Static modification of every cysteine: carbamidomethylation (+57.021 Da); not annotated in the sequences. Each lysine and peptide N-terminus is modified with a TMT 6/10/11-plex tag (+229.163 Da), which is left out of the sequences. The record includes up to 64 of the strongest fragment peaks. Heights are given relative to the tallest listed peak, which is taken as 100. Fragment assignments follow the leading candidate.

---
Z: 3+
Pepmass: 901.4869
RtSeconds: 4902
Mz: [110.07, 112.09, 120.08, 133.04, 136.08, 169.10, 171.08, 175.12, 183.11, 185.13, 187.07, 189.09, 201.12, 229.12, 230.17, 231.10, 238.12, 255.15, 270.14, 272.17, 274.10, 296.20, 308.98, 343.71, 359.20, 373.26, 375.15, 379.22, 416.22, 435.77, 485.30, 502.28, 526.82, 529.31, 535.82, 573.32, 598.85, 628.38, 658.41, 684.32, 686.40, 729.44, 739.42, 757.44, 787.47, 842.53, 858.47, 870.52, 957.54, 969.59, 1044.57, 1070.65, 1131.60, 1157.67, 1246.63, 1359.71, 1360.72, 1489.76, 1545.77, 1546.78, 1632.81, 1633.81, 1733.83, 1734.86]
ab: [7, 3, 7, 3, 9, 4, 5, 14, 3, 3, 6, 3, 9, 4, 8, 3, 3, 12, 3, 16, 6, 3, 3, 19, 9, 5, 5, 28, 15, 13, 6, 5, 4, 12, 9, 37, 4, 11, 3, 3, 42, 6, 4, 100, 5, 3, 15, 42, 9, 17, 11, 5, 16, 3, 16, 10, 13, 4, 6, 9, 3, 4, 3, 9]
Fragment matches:
* 175.12 = y1 +R
* 272.17 = y2 +P
* 359.20 = y3 +S
* 416.22 = y4 +G
* 529.31 = y5 +L
* 628.38 = y6 +V
* 858.47 = y8 +TE
* 957.54 = y9 +V
* 1044.57 = y10 +S
* 1131.60 = y11 +S
* 1246.63 = y12 +D
* 1359.71 = y13 +L
* 1545.77 = y15 +GE
* 1632.81 = y16 +S
* 502.28 = b4
* 573.32 = b5 +A
* 686.40 = b6 +L
* 757.44 = b7 +A
* 870.52 = b8 +I
* 969.59 = b9 +V
* 1070.65 = b10 +T
* 1157.67 = b11 +S
* 255.15 = y2-NH3
* 658.41 = a6
* 729.44 = a7
* 842.53 = a8
* 171.08 = internal TS-H2O
* 183.11 = internal VT-H2O
* 185.13 = internal AL
* 187.07 = internal GE
* 189.09 = internal TS
* 201.12 = internal VT
* 229.12 = internal LD
* 231.10 = internal TE
* 274.10 = internal SGE
* 375.15 = internal TSGE
* 112.09 = imm. R-NH3
* 230.17 = tag ion
* 1360.72 = y13 isotope
* 1546.78 = y15 isotope
* 1633.81 = y16 isotope
Best match: GGGTALAIVTSGELDSSVTEVLGSPR - 0.99
Modified residues: only the fixed ones | Chemical formula: C112[13C]4H197N30[15N]O42 | Precursor mass error: +1.9 ppm | Share of listed intensity explained: 77% | Cleavages seen: 20 of 25 | From protein: Transcription factor Sp4 (SP4, Q02446) | Protein positions: 734-759 | Protein's organism: Homo sapiens | Neutral mass: 2701.439 Da | Order taken from the database: G1-T4, G12-E13, T19-E20

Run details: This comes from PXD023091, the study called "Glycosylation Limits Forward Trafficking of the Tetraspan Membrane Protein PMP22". The sample analysed here came from Homo sapiens. The study asks how N-glycosylation and ER quality control factors limit plasma membrane trafficking of PMP22 and its Charcot-Marie-Tooth disease variants. Myc-tagged wild type, glycosylation-deficient N41Q and unstable L16P PMP22 were expressed in HEK293 cells and co-immunoprecipitated with anti-myc beads; interacting proteins were quantified by TMT 6-plex against mock (untagged) controls. Sample conditions: strain: HEK293; material: cell lysate; treatment: anti-myc co-immunoprecipitation (PMP22 bait); extract: anti-myc immunoprecipitate; method: TMT 6-plex, MudPIT LC-MS/MS. Digested with trypsin. Ion dissociation was performed by HCD.